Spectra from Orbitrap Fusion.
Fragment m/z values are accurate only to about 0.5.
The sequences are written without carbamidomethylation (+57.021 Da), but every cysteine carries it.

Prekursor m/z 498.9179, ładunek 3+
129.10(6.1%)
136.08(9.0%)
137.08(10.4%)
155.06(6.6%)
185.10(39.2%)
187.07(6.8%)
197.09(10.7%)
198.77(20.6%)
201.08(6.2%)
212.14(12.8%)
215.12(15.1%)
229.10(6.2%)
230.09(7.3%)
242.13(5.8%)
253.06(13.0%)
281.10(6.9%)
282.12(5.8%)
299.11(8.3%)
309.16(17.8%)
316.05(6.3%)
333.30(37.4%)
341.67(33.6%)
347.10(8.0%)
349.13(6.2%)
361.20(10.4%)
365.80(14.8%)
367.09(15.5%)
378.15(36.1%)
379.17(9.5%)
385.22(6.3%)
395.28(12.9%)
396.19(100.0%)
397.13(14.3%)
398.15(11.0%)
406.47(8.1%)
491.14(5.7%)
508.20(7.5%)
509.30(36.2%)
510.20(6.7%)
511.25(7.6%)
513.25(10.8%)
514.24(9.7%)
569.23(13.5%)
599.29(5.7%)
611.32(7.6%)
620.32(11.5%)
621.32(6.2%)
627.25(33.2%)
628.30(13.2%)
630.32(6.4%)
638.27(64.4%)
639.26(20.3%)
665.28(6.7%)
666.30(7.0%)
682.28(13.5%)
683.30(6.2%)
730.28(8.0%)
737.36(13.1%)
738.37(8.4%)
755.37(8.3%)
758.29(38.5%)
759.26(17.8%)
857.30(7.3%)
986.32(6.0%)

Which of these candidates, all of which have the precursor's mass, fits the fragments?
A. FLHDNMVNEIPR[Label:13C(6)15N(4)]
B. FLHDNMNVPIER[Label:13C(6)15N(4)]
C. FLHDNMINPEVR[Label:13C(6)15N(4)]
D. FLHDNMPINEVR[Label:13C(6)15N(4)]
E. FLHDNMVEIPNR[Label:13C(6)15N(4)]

E

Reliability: very strong, 99%
Peak identities:
ion	m/z
y1	185.10
y2	299.11
y3	396.19
y3(2+)	198.77
y4	509.30
y5	638.27
y6	737.36
b4	513.25
b5	627.25
b6	758.29
b7	857.30
b8	986.32
y2-18	281.10
y3-18	378.15
y5-18	620.32
y11-18(2+)	665.28
y3 M+1	397.13
y4 M+1	510.20
b5 M+1	628.30
y5 M+1	639.26
b6 M+1	759.26